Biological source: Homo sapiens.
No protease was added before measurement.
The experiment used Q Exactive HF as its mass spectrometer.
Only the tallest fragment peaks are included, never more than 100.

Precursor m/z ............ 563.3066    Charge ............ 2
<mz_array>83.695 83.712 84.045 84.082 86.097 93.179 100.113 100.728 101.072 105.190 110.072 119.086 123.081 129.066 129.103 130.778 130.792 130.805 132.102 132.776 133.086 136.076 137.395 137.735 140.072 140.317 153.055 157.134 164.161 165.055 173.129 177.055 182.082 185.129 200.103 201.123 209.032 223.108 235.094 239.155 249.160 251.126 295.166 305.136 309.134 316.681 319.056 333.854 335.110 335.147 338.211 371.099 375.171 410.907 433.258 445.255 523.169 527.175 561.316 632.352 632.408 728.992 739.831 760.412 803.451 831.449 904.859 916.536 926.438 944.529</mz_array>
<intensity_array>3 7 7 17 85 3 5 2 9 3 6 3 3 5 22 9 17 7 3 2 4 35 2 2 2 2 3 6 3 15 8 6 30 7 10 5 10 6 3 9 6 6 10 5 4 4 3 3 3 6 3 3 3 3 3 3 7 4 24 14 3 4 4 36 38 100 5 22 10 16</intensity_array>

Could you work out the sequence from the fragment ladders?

For the precursor at m/z 563.3066 in charge state 2+, the neutral mass is 1124.599 Da.

b series (read from the N-terminus; start 1.007, a proton):
b? 433.258: +432.251 = an open gap
b? 561.316: +128.058 = Q
b? 632.352: +71.036 = A
b? 760.412: +128.060 = Q
b? 831.449: +71.037 = A
b? 944.529: +113.080 = L/I
Going from the last b ion to the whole peptide (MH+ minus water): 163.07 = Y

Result: [432.251 Da]QAQALY, incomplete where a mass is shown. Each L may be isoleucine.

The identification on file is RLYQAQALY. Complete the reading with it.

432.251: RLY, 432.249 by calculation
Whole peptide: calculated 1124.598 Da, measured 1124.599.

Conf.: 0.99
Annotated peaks: 182.082 y1, 295.166 y2, 433.258 b3, 561.316 b4, 632.352 b5, 316.681 b5++, 760.412 b6, 831.449 b7, 944.529 b8, 803.451 a7, 916.536 a8, 157.134 int AL-CO, 185.129 int AL, 200.103 int QA, 84.045 imm(Q-NH3), 86.097 imm(L/I), 101.072 imm(Q), 136.076 imm(Y)